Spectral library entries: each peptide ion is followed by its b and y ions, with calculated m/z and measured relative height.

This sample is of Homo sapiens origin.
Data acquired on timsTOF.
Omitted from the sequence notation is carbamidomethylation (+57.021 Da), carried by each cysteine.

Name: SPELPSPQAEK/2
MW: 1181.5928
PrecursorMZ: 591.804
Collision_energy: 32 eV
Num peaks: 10
314.135 40 b3
347.193 36 y3
427.219 15 b4
475.251 25 y4
572.304 29 y5
659.336 31 y6
756.389 100 y7
836.415 19 b8
869.473 15 y8
998.515 17 y9

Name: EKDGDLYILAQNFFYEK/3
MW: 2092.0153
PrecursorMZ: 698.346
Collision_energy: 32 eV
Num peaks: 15
439.219 53 y3
545.220 62 b5
586.287 62 y4
636.835 67 y10++
658.304 100 b6
733.356 23 y5
821.368 17 b7
847.398 18 y6
918.446 7 y15++
934.452 63 b8
975.457 6 y7
1046.494 31 y8
1047.536 37 b9
1159.578 34 y9
1360.674 7 b12

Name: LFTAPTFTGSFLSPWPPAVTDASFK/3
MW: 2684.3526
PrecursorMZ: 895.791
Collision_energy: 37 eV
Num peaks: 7
433.245 15 b4
468.245 32 y9++
516.772 100 y10++
567.277 60 y5
879.461 28 b8
1032.536 36 y10
1315.668 16 y12

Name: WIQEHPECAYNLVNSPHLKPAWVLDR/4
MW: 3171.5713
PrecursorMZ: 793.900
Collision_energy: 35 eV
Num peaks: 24
290.146 64 y2
300.171 33 b2
428.229 28 b3
460.717 46 b7++
540.732 75 b8++
557.272 29 b4
576.251 17 b9++
657.782 47 b10++
666.383 82 y11++
694.331 26 b5
714.804 8 b11++
766.920 62 y13++
771.346 41 b12++
816.454 100 y14++
820.880 46 b13++
856.468 29 y7
872.996 69 y15++
920.426 13 b7
921.417 6 b15++
930.018 40 y16++
984.562 7 y8
1011.550 59 y17++
1080.457 6 b8
1151.494 36 b9

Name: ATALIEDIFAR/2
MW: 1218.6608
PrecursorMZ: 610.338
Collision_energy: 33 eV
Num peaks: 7
244.129 100 b3
506.309 67 y4
621.336 68 y5
750.378 72 y6
863.462 92 y7
976.546 57 y8
1047.583 16 y9

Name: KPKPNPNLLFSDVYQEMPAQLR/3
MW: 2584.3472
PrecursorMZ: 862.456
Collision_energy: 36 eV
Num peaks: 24
292.679 60 y5++
358.200 40 y6++
445.266 37 b8++
568.282 37 y9++
575.343 44 b10++
584.352 51 y5
617.816 55 y10++
618.859 77 b11++
675.330 65 y11++
676.372 71 b12++
715.392 100 y6
725.906 72 b13++
776.441 27 b7
807.438 60 b14++
844.435 35 y7
871.467 39 b15++
935.989 22 b16++
972.493 42 y8
1001.509 37 b17++
1135.556 37 y9
1180.607 36 y20++
1234.625 12 y10
1349.652 66 y11
1436.684 22 y12

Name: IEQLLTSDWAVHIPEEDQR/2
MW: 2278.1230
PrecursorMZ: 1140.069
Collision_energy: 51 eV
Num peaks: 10
303.178 53 y2
698.408 55 b6
773.342 63 y6
886.427 46 y7
900.467 100 b8
1086.547 59 b9
1122.554 76 y9
1157.584 37 b10
1256.652 51 b11
1393.711 21 b12

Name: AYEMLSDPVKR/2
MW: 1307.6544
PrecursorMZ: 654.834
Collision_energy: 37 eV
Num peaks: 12
235.108 60 b2
364.150 35 b3
495.191 43 b4
499.335 100 y4
608.275 39 b5
614.362 23 y5
695.307 14 b6
701.394 94 y6
810.334 25 b7
814.478 30 y7
945.519 27 y8
1074.561 13 y9

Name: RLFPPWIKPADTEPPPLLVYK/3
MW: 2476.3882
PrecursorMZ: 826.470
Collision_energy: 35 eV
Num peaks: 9
417.261 29 b3
711.898 45 b12++
797.446 21 b6
910.530 16 b7
926.571 45 y8
1038.625 54 b8
1055.614 43 y9
1084.617 100 b19++
1439.778 31 y13

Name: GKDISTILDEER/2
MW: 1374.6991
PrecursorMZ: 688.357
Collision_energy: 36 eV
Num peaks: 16
301.151 55 b3
304.162 33 y2
414.235 70 b4
433.204 7 y3
501.267 56 b5
548.231 71 y4
602.314 44 b6
661.315 71 y5
715.398 44 b7
774.399 60 y6
828.483 32 b8
875.447 89 y7
962.479 100 y8
1075.563 43 y9
1190.590 23 y10
1201.595 42 b11

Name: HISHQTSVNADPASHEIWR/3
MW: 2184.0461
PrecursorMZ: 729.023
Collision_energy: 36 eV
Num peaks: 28
251.150 27 b2
361.198 40 y2
445.728 50 b8++
474.282 28 y3
498.257 100 y8++
502.749 61 b9++
538.268 52 b10++
555.770 90 y9++
591.289 63 y10++
595.781 55 b11++
603.300 35 b5
603.325 35 y4
648.310 63 y11++
723.342 69 b14++
740.384 38 y5
741.360 37 y13++
791.379 37 b7
855.913 24 y15++
890.448 25 b8
898.453 42 y7
967.959 30 y17++
995.506 18 y8
1004.491 15 b9
1024.501 18 y18++
1110.533 27 y9
1190.555 28 b11
1295.613 60 y11
1445.677 25 b14

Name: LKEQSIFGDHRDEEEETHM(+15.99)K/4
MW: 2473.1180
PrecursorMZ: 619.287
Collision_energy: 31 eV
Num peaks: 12
431.207 46 y3
532.255 18 y4
586.320 23 b5
660.280 45 y10++
661.297 38 y5
699.404 100 b6
728.810 71 y11++
814.834 44 y13++
888.368 29 y14++
944.910 65 y15++
971.943 42 b16++
988.426 51 y16++